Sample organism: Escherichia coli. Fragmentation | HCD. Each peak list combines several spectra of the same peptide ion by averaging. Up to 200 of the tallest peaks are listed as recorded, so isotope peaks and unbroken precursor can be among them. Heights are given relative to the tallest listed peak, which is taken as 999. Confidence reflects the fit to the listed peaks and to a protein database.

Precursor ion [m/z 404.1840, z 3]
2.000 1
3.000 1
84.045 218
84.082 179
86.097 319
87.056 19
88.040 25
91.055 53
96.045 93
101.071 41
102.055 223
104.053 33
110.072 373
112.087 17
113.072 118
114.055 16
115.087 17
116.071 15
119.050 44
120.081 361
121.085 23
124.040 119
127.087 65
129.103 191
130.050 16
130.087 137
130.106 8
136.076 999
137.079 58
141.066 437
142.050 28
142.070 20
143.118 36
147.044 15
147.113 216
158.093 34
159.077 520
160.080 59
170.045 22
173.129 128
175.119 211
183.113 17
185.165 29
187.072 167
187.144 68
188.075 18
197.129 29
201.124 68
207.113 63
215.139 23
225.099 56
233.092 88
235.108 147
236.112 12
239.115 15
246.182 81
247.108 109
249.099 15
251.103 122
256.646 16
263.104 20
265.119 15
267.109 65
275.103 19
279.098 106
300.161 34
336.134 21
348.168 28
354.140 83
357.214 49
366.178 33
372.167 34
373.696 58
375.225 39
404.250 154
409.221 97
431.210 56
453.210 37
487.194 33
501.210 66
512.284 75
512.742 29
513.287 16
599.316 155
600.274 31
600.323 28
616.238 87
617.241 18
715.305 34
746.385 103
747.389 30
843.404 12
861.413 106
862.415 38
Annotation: 147.113 = y1; 246.182 = y2; 375.225 = y3; 512.284 = y4; 256.646 = y4++; 599.316 = y5; 300.161 = y5++; 746.385 = y6; 373.696 = y6++; 861.413 = y7; 431.210 = y7++; 512.742 = y8++; 187.072 = b2; 129.103 = y1-H2O; 130.087 = y1-NH3; 357.214 = y3-H2O; 843.404 = y7-H2O; 159.077 = a2; 207.113 = internal FS-CO; 225.099 = internal SH; 235.108 = internal FS; 239.115 = internal HE-CO; 249.099 = internal HE-H2O; 251.103 = internal YD-CO; 263.104 = internal DF; 267.109 = internal HE; 279.098 = internal YD; 336.134 = internal SHE-H2O; 348.168 = internal HEV-H2O; 354.140 = internal SHE; 366.178 = internal HEV; 372.167 = internal FSH; 453.210 = internal SHEV; 487.194 = internal DFSH; 501.210 = internal FSHE; 84.045 = immonium E-H2O; 84.082 = immonium K-NH3; 88.040 = immonium D; 102.055 = immonium E; 110.072 = immonium H; 120.081 = immonium F; 136.076 = immonium Y; 121.085 = immonium F iso1; 130.106 = y1-H2O iso1; 137.079 = immonium Y iso1; 160.080 = a2 iso1; 188.075 = b2 iso1; 236.112 = internal FS iso1; 513.287 = y4 iso1; 600.323 = y5 iso1; 747.389 = y6 iso1; 862.415 = y7 iso1
Likeliest peptide: GEYDFSHEVK (confident, 99%)
Mods: none; Elemental formula: C54H75N13O19; Calculated mass: 1209.5302 Da; Bond coverage: 8 of 9; Residues the ladder does not order: G1-E2